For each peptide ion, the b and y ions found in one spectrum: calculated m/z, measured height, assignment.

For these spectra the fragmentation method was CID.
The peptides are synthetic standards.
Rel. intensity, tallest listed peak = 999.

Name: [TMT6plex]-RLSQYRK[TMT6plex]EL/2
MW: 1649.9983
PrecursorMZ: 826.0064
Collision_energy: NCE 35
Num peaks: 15
386.271 40 b1
499.355 10 b2
517.309 20 b6 2+
618.402 80 y3
633.374 10 y8 2+
695.938 100 b7 2+
714.446 30 b4
760.459 999 b8 2+
774.503 30 y4
877.509 20 b5
937.567 30 y5
1033.610 50 b6
1065.625 10 y6
1152.657 50 y7
1265.741 110 y8

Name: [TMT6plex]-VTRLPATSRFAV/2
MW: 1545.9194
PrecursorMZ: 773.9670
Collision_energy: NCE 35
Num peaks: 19
329.239 116 b1
430.286 46 b2
484.808 46 b7 2+
528.324 70 b8 2+
559.327 186 y10 2+
579.325 46 y5
586.387 232 b3
606.375 418 b9 2+
609.851 70 y11 2+
679.909 93 b10 2+
680.373 256 y6
699.471 93 b4
715.427 999 b11 2+
751.410 534 y7
848.462 279 y8
867.561 23 b6
961.547 209 y9
968.609 23 b7
1055.641 23 b8

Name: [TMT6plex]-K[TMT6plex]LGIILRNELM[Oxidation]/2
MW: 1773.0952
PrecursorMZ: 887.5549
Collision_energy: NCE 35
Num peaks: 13
587.428 266 b1
626.947 200 b7 2+
683.969 133 b8 2+
700.512 133 b2
748.490 999 b9 2+
757.534 133 b3
791.408 400 y6
805.032 932 b10 2+
870.618 266 b4
983.702 133 b5
1074.598 67 y9
1096.786 67 b6
1187.682 133 y10

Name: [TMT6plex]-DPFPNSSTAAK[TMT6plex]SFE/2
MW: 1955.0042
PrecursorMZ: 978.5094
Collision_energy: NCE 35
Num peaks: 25
345.197 681 b1
442.250 91 b2
589.318 409 b3
684.354 272 y11 2+
686.371 136 b4
739.419 363 y4
757.888 91 y12 2+
787.933 954 b11 2+
800.414 227 b5
806.414 545 y13 2+
810.456 409 y5
831.449 545 b12 2+
881.493 454 y6
887.446 91 b6
904.983 636 b13 2+
982.541 91 y7
1069.573 227 y8
1075.526 136 b8
1146.563 136 b9
1156.605 272 y9
1217.600 136 b10
1270.648 91 y10
1367.700 999 y11
1514.769 91 y12
1611.822 999 y13

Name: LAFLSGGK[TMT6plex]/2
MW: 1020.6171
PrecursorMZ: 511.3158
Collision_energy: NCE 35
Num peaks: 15
185.128 30 b2
332.197 300 b3
345.721 50 y5 2+
376.276 280 y1
419.255 390 y6 2+
433.297 340 y2
445.281 370 b4
454.774 40 y7 2+
490.319 989 y3
532.313 250 b5
577.351 999 y4
589.334 210 b6
646.356 70 b7
690.435 180 y5
837.503 30 y6

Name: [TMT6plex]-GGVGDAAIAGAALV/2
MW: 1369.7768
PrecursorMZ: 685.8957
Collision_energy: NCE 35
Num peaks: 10
500.303 999 b4
501.303 600 y6
614.387 800 y7
615.330 800 b5
757.404 200 b7
870.488 999 b8
871.488 400 y10
941.525 400 b9
1069.584 400 b11
1140.621 400 b12

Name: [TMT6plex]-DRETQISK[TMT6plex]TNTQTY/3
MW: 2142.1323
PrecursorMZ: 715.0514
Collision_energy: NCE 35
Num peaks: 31
251.153 77 b2 2+
283.129 154 y2
315.674 154 b3 2+
345.197 307 b1
366.198 77 b4 2+
411.187 26 y3
430.227 205 b5 2+
486.769 231 b6 2+
501.298 51 b2
512.235 179 y4
530.285 77 b7 2+
586.311 128 y8 2+
626.278 205 y5
630.341 154 b3
642.854 359 y9 2+
706.883 512 y10 2+
727.326 77 y6
731.389 26 b4
757.407 103 y11 2+
759.438 256 b9 2+
816.459 666 b10 2+
859.447 103 b5
866.983 333 b11 2+
899.978 794 y13 2+
931.013 999 b12 2+
972.531 436 b6
981.536 103 b13 2+
1084.584 77 y7
1171.616 154 y8
1284.700 51 y9
1513.806 51 y11